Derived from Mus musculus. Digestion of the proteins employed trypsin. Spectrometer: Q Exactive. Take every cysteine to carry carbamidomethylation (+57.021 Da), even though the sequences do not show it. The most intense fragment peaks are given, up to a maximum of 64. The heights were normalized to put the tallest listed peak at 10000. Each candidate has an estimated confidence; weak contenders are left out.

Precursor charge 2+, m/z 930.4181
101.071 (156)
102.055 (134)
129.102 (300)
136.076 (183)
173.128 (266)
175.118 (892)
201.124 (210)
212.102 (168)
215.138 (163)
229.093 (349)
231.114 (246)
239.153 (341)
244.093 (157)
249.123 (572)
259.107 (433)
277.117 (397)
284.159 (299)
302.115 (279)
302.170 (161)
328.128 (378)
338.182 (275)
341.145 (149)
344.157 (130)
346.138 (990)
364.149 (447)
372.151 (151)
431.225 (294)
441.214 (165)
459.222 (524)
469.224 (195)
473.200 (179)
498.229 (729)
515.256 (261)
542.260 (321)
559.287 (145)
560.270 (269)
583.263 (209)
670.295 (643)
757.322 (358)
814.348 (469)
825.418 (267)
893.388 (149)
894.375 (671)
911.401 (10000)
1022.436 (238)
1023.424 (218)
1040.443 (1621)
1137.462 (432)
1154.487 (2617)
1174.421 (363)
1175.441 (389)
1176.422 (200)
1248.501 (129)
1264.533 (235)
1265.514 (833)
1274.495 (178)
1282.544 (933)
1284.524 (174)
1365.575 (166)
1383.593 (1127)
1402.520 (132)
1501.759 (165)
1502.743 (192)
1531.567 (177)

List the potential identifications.
1. EFSLTQNEPGSSNMYR (0.99)

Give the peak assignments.
| m/z | ion |
|---|---|
| 175.118 | y1 |
| 338.182 | y2 |
| 469.224 | y3 |
| 583.263 | y4 |
| 670.295 | y5 |
| 757.322 | y6 |
| 814.348 | y7 |
| 911.401 | y8 |
| 1040.443 | y9 |
| 1154.487 | y10 |
| 1282.544 | y11 |
| 1383.593 | y12 |
| 277.117 | b2 |
| 364.149 | b3 |
| 893.388 | y8-H2O |
| 894.375 | y8-NH3 |
| 1022.436 | y9-H2O |
| 1023.424 | y9-NH3 |
| 1137.462 | y10-NH3 |
| 1264.533 | y11-H2O |
| 1265.514 | y11-NH3 |
| 1365.575 | y12-H2O |
| 259.107 | b2-H2O |
| 346.138 | b3-H2O |
| 459.222 | b4-H2O |
| 560.270 | b5-H2O |
| 102.055 | a1 |
| 249.123 | a2 |
| 173.128 | internal SL-CO |
| 201.124 | internal SL |
| 215.138 | internal LT |
| 244.093 | internal NE |
| 284.159 | internal SLT-H2O |
| 302.170 | internal SLT |
| 341.145 | internal NEP |
| 344.157 | internal TQN |
| 372.151 | internal QNE |
| 473.200 | internal TQNE |
| 101.071 | immonium Q |
| 136.076 | immonium Y |

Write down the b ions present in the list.
b2 and b3.